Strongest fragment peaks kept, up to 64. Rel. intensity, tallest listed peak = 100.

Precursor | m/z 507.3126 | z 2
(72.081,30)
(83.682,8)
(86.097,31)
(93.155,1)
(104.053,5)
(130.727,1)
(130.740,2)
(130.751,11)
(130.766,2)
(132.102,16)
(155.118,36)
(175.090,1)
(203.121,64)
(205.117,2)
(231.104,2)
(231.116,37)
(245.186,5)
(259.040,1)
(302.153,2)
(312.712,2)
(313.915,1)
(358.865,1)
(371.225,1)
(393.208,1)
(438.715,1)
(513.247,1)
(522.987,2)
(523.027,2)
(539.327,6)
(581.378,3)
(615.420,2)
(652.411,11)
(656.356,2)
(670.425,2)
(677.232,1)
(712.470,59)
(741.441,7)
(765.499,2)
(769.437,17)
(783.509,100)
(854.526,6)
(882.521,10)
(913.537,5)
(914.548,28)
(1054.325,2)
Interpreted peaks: y1 at 132.102, y2 at 245.186, y5 at 615.420, y6 at 712.470, y7 at 783.509, y8 at 914.548, b2 at 231.116, b3 at 302.153, b6 at 656.356, b7 at 769.437, b8 at 882.521, y7-H2O at 765.499, a2 at 203.121, a7 at 741.441, a8 at 854.526, internal PRTLL at 581.378, immonium V at 72.081, immonium L/I at 86.097, immonium M at 104.053
Best match: VMAPRTLLL [99%]
Chemical formula: C46H84N12O11S
Calculated mass: 1012.6103 Da
Precursor mass error: +0.3 ppm
Intensity explained: 80%
Bonds covered: 7 of 8
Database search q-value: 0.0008
Protein: HLA class I histocompatibility antigen, A alpha chain (HLA-A, P04439)
Protein positions: 3-11
Taxon: Homo sapiens
Order taken from the database: R5-T6

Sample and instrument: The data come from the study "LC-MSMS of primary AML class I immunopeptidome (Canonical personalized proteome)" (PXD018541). This sample is of Homo sapiens origin. Recorded for this sample: material: leukemic blasts; clinical group: acute myeloid leukemia; extract: MHC class I peptides. Note that the peptides were measured with no protease digestion. Spectrometer: Q Exactive HF.